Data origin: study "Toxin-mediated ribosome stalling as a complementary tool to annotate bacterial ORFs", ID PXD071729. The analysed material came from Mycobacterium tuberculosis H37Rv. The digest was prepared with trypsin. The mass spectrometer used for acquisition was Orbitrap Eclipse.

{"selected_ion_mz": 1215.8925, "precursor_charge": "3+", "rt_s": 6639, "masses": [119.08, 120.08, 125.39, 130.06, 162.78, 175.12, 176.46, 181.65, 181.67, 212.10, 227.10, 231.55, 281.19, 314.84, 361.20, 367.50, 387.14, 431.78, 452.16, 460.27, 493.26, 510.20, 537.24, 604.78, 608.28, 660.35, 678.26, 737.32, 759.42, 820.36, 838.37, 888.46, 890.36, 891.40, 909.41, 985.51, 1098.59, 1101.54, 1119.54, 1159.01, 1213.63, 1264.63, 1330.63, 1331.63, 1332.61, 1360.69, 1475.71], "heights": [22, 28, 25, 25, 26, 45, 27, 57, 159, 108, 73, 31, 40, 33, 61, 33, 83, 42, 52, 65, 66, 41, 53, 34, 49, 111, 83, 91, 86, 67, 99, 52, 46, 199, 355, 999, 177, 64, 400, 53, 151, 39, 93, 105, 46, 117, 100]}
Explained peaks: {"120.08": "F immonium", "175.12": "y1+", "212.10": "internal-PN", "227.10": "internal-PE", "361.20": "y2+", "387.14": "internal-PEC(cam)", "452.16": "internal-C(cam)YQ", "460.27": "y3+", "493.26": "y8++", "537.24": "b5+", "608.28": "b6+", "660.35": "y5+", "678.26": "internal-PEC(cam)YQ", "737.32": "b7+", "759.42": "y6+", "820.36": "b8-H2O+", "838.37": "b8+", "888.46": "y7+", "891.40": "b9-H2O+", "909.41": "b9+", "985.51": "y8+", "1098.59": "y9+", "1101.54": "b11-H2O+", "1119.54": "b11+", "1213.63": "y10+", "1330.63": "b13+", "1331.63": "b13+ iso1", "1360.69": "y11+", "1475.71": "y12+"}
Likeliest peptide: VQHGDAETAPLPNPEC(cam)YQYDFDIPEVAEVWR [99%]
PTMs: carbamidomethylation on C16; Chemical formula: C163H233N41O53S; Mass error: +1.1 ppm; Matched intensity: 84%; Backbone bonds with an ion: 18 of 30; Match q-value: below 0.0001; Protein: Probable 6-phosphogluconate dehydrogenase,decarboxylating Gnd2 (gnd2, O06574); Residues: 220-250; Species: Mycobacterium tuberculosis; Residues the ladder does not order: V1-D5, P10-L11, P12-N13, P14-Y19, A27-E28